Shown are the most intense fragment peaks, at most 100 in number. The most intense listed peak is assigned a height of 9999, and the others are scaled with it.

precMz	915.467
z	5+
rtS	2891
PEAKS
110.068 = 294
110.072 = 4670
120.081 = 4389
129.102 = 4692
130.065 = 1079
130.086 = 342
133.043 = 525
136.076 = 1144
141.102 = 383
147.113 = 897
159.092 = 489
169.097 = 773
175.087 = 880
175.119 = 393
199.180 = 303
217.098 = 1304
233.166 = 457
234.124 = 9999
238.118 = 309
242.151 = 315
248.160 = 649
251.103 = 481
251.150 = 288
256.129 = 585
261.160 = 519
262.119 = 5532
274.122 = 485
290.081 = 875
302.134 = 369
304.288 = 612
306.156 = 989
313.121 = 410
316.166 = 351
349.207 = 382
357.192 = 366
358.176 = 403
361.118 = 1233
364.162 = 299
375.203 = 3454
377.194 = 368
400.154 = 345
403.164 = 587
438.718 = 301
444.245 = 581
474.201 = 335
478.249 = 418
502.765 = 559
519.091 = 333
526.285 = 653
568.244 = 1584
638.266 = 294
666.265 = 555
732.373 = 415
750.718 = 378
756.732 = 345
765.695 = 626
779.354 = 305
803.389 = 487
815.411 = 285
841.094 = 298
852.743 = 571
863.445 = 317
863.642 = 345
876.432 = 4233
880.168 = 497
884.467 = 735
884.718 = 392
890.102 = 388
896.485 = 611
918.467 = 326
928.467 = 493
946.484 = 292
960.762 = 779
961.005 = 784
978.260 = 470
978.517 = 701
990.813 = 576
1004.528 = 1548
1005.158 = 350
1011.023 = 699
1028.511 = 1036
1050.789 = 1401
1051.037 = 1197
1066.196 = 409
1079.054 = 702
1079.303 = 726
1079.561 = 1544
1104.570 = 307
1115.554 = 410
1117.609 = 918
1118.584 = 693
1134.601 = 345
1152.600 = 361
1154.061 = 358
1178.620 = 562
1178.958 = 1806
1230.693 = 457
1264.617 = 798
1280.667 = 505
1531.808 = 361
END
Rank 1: NFIC(cam)EAPAHPAAQRPQFQIEPEHLFITEALIKPATEETTK
Reliability: 0.90
Alternative assignments: none
Modifications: carbamidomethylation on C4; Theoretical neutral mass: 4572.3111 Da; Explained intensity: 62%; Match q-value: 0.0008; Protein's organism: Macrostomum lignano; Neutral mass: 4572.299 Da; Order not shown by the fragments: N1-F2, C4-H9, P10-E20, P21-L24, F25-I26, T27-A29, P33-E36
Explained peaks:
  147.113 y1
  248.160 y2
  349.207 y3
  478.249 y4
  876.432 y8
  438.718 y8^2
  1004.528 y9
  502.765 y9^2
  1117.609 y10
  1230.693 y11
  1531.808 y14
  896.485 y16^2
  1134.601 y20^2
  756.732 y20^3
  1178.620 y31^3
  262.119 b2
  375.203 b3
  129.102 y1-18
  130.086 y1-17
  357.192 b3-18
  358.176 b3-17
  234.124 a2
  141.102 int(AP-28)
  169.097 int(AP)
  233.166 int(FI-28)
  242.151 int(QI)
  251.150 int(HL)
  261.160 int(FI)
  274.122 int(IC(cam))
  290.081 int(C(cam)E)
  302.134 int(TEA)
  306.156 int(PAH)
  361.118 int(C(cam)EA)
  364.162 int(PEH)
  377.194 int(APAH)
  403.164 int(IC(cam)E)
  474.201 int(IC(cam)EA)
  110.072 H immonium
  120.081 F immonium
  133.043 C(cam) immonium
  1178.958 y31^3 M+1

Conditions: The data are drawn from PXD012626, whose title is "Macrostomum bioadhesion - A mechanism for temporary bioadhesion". Origin (species): Macrostomum lignano. The digestion used trypsin. Peptides were fragmented with HCD and the spectra were recorded on Q Exactive.